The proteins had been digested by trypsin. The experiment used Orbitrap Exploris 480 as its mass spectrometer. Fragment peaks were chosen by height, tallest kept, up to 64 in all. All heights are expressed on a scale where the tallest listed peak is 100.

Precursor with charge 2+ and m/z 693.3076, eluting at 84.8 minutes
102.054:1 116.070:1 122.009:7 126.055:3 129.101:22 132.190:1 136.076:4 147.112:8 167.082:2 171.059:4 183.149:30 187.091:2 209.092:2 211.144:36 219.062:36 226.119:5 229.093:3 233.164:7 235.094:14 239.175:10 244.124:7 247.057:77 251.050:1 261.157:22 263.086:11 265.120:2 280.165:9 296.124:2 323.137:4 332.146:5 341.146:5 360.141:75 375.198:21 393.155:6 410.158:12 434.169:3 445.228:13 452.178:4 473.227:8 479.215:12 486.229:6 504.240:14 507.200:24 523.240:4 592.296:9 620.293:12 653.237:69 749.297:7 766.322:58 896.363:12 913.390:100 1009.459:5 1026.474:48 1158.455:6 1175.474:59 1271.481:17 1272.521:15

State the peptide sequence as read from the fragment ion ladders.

Precursor: m/z 693.3076; charge: 2+; neutral mass: 1384.601 Da.

y series, read from the C-terminus, starting from water plus a proton (19.018):
y1 147.112: +128.094 = K
y2 261.157: +114.045 = N
y3 375.198: +114.041 = N
y4 504.240: +129.042 = E
y5 653.237: +148.997 = C(+45.99)
y6 766.322: +113.085 = L/I
y7 913.390: +147.068 = F
y8 1026.474: +113.084 = L/I
y9 1175.474: +149.000 = C(+45.99)
y10 1272.521: +97.047 = P
Final y -> MH+: 113.09 = L/I

In the b series, reading runs from the N-terminus and begins at a proton (1.007):
b2 211.144: +210.137 = a gap that may be L/I + P (this step gives no order)
b3 360.141: +148.997 = C(+45.99)
b4 473.227: +113.086 = L/I
b5 620.293: +147.066 = F

The peptide matched here is LPC(+45.99)IFIC(+45.99)ENNK; its mass is calculated as 1384.601 Da. Telling L from I takes more than these masses.

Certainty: near certain, 99%
What each peak is:
- 102.054: imm E
- 129.101: y1-H2O
- 147.112: y1
- 183.149: a2
- 211.144: b2
- 219.062: internal PC(+45.99)-CO
- 229.093: internal NN
- 235.094: internal C(+45.99)I-CO
- 247.057: internal PC(+45.99)
- 261.157: y2
- 263.086: internal C(+45.99)I
- 332.146: a3
- 360.141: b3
- 375.198: y3
- 410.158: internal C(+45.99)IF
- 445.228: a4
- 473.227: b4
- 486.229: y4-H2O
- 504.240: y4
- 523.240: internal C(+45.99)IFI
- 592.296: a5
- 620.293: b5
- 653.237: y5
- 749.297: y6-NH3
- 766.322: y6
- 896.363: y7-NH3
- 913.390: y7
- 1026.474: y8
- 1158.455: y9-NH3
- 1175.474: y9
- 1272.521: y10